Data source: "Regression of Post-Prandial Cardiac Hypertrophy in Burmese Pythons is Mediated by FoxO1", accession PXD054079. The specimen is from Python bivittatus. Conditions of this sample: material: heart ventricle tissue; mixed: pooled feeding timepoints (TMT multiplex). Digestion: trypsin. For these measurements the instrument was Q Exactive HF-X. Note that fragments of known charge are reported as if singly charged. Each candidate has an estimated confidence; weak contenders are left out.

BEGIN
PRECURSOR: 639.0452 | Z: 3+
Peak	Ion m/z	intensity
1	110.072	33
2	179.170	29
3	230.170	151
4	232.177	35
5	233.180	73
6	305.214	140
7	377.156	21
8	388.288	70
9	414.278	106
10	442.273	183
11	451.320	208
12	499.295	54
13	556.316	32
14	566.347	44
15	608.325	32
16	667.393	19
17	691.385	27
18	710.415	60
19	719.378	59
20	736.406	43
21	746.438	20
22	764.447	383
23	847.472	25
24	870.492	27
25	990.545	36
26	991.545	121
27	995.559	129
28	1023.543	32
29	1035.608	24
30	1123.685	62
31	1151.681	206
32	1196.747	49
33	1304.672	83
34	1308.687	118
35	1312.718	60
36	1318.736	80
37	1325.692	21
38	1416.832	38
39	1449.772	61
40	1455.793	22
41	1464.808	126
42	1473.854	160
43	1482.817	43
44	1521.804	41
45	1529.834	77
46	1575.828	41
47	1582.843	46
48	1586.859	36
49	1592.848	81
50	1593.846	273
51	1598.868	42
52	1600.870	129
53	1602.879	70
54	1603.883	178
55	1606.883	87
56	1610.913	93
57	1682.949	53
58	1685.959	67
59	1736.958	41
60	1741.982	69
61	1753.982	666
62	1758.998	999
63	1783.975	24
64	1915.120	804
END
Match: (tmtpro)-HGGYK(tmtpro)PTDK(tmtpro)
P(correct): 99%
Modifications: a TMTpro tag on the N-terminus, a TMTpro tag on K5 and a TMTpro tag on K9 | Calculated mass: 1914.1145 Da | Explained intensity: 39% | From protein: Creatine kinase M-type (CKM, A0A9F2QYM1) | Protein's organism: Python bivittatus | Observed mass: 1914.114 Da | Order not shown by the fragments: none
Matched peaks: immonium H 110.07, whole tag 305.21, a1 414.28, b1 442.27, y1 451.32, b2 499.30, b3 556.32, y2 566.35, y3 667.39, a4 691.39, internal GGYK(tmtpro) 710.42, b4 719.38, y4-H2O 746.44, y4 764.45, a5 1123.69, b5 1151.68, y5 1196.75, y7 1416.83, b8 1464.81, y8 1473.85, parent 1915.12